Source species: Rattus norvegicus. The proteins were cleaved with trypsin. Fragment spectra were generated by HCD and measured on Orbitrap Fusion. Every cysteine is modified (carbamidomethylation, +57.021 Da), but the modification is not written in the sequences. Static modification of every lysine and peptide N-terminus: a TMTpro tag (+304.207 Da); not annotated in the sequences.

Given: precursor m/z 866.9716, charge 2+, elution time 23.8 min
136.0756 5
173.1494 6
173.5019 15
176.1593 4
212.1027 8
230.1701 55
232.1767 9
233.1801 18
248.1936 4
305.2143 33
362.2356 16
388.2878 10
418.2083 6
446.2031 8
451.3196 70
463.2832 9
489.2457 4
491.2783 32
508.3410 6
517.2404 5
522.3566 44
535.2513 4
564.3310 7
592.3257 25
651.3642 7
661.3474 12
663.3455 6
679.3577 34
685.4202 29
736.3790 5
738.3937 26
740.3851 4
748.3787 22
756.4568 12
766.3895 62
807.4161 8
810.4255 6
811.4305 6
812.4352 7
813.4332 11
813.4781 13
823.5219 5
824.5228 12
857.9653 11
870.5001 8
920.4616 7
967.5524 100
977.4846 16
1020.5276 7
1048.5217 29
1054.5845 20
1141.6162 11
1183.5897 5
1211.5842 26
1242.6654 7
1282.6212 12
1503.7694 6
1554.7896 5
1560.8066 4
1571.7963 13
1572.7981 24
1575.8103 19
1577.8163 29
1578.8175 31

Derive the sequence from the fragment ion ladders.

Precursor m/z = 866.9716, charge = 2+, neutral mass = 1731.929 Da.

y ladder, read from the C-terminal end, beginning with water plus a proton (19.018):
y1 451.3196: +432.3018 = K(+304.21)
y2 522.3566: +71.0370 = A
y3 685.4202: +163.0636 = Y
y4 756.4568: +71.0366 = A
y5 813.4781: +57.0213 = G
y6 870.5001: +57.0220 = G
y7 967.5524: +97.0523 = P
y8 1054.5845: +87.0321 = S
y9 1141.6162: +87.0317 = S
y10 1242.6654: +101.0492 = T
Step from the last y ion to MH+: 490.27 = a gap that could be W, or A + D, or E + G, after taking off the terminal +304.21

b-ion series, N-terminus onward, starting at 1.007 (a proton):
b1 362.2356: +361.2283 = G with the terminal +304.21
b2 491.2783: +129.0427 = E
b3 592.3257: +101.0474 = T
b4 679.3577: +87.0320 = S
b5 766.3895: +87.0318 = S
b7 920.4616: +154.0721 = a gap that could be G + P
b8 977.4846: +57.0230 = G
b9 1048.5217: +71.0371 = A
b10 1211.5842: +163.0625 = Y
b11 1282.6212: +71.0370 = A
Last b ion to whole peptide (MH+, less water): 432.30 = K(+304.21)

GETSSPGGAYAK, calculated mass 1731.929 Da, is the peptide that was matched.

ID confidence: high
Assigned peaks:
y1 451.32
y2 522.36
y3 685.42
y4 756.46
y5 813.48
y6 870.50
y7 967.55
y8 1054.58
y9 1141.62
y10 1242.67
b1 362.24
b2 491.28
b3 592.33
b4 679.36
b5 766.39
b7 920.46
b8 977.48
b9 1048.52
b10 1211.58
b11 1282.62
b4-H2O 661.35
b5-H2O 748.38
a2 463.28
a3 564.33
a4 651.36
a5 738.39
a9 1020.53
a10 1183.59
precursor-H2O^2+ 857.97
PGG internal 212.10
PGGAY internal 446.20
PGGAYA internal 517.24
Y immonium 136.08
tag ion 305.21